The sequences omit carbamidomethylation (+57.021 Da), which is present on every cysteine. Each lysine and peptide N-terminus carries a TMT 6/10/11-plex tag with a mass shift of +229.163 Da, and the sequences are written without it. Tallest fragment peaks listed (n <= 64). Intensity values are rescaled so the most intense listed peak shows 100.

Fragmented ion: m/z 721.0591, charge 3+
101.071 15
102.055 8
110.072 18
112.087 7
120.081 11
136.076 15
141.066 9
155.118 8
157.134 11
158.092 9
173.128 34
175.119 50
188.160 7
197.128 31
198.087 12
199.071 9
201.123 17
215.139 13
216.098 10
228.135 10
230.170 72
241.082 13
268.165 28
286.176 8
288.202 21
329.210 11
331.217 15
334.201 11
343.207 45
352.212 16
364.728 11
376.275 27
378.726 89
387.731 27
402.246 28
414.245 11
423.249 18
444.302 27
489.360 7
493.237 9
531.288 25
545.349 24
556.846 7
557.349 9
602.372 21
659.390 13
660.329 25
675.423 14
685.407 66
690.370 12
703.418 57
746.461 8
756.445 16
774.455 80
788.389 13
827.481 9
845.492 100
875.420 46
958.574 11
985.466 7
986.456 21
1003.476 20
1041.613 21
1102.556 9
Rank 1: TLTGTAALTVQSQEENLR
Estimated confidence: 0.99
Competing matches: nothing close
PTMs: only the fixed ones | Molecular formula: C88[13C]4H158N25[15N]O33 | Monoisotopic mass: 2160.1589 Da | Bond coverage: 17 of 17 | Species: Mus musculus
Ion assignments: 845.492 (b7); 774.455 (b6); 230.170 (cleaved tag); 685.407 (b5-H2O); 703.418 (b5); 175.119 (y1); 875.420 (y7); 173.128 (internal TV-CO); 197.128 (internal LT-H2O); 268.165 (internal ALT-H2O); 402.246 (y3); 444.302 (b2); 660.329 (y5); 531.288 (y4); 545.349 (b3); 602.372 (b4); 288.202 (y2); 986.456 (y8-NH3); 1041.613 (b9-H2O); 1003.476 (y8); 201.123 (internal TV); 756.445 (b6-H2O); 331.217 (b1); 101.071 (imm Q); 675.423 (a5); 215.139 (internal LT); 788.389 (y6); 198.087 (internal QS-H2O); 958.574 (b8); 216.098 (internal QS); 228.135 (internal VQ); 158.092 (y1-NH3); 827.481 (b7-H2O); 1102.556 (y9); 493.237 (y8-H2O^2); 102.055 (imm E); 746.461 (a6); 286.176 (internal ALT); 112.087 (imm R-NH3); 985.466 (y8-H2O)

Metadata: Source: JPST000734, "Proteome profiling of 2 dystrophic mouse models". Taxon: Mus musculus. Recorded for this sample: strain: C57BL/6 background; material: tibialis anterior muscle; health: mixed: healthy and Duchenne muscular dystrophy models; multiplexed genotypes: wild type, mdx, mdx52 (3 mice each); fraction: IEF fraction 56. The protease here was trypsin. Setup: Q Exactive, HCD.